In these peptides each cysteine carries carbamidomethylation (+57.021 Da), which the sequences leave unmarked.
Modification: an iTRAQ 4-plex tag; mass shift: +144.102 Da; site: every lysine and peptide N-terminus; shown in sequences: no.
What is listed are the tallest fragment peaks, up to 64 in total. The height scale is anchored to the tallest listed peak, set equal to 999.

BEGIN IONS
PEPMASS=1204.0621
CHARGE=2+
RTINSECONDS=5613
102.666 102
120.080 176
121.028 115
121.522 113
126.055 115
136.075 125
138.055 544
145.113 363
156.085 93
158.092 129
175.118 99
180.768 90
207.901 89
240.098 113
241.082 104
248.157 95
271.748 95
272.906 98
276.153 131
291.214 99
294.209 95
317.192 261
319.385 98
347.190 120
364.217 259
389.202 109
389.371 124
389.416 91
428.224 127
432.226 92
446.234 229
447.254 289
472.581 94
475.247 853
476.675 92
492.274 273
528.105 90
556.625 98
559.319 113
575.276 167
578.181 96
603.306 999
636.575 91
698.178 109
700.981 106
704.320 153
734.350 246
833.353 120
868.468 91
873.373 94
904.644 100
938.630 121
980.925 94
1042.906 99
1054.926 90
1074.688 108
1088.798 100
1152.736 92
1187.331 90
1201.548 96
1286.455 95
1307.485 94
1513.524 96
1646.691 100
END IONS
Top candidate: MAQQMLDLEEQLEEEEAAR
Conf.: 0.99
Calculated monoisotopic mass: 2406.1165 Da
Mass error: -2.8 ppm
Cleavages seen: 11 of 18
Species: Homo sapiens
Annotation:
m/z 603.31: b_4
m/z 475.25: b_3
m/z 447.25: a_3
m/z 317.19: y_3
m/z 734.35: b_5
m/z 446.23: y_4
m/z 575.28: y_5
m/z 704.32: y_6
m/z 276.15: b_1
m/z 158.09: y_1-NH3
m/z 428.22: y_4-H2O
m/z 347.19: b_2
m/z 833.35: y_7
m/z 175.12: y_1
m/z 248.16: a_1

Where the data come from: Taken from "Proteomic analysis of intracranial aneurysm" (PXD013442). Material from Homo sapiens was analysed. Recorded for this sample: material: brain vessel tissue; groups in itraq mix: control and three intracranial aneurysm subgroups (pooled). The proteins had been digested by trypsin. Mass spectrometer: LTQ Orbitrap. Fragmentation method: HCD.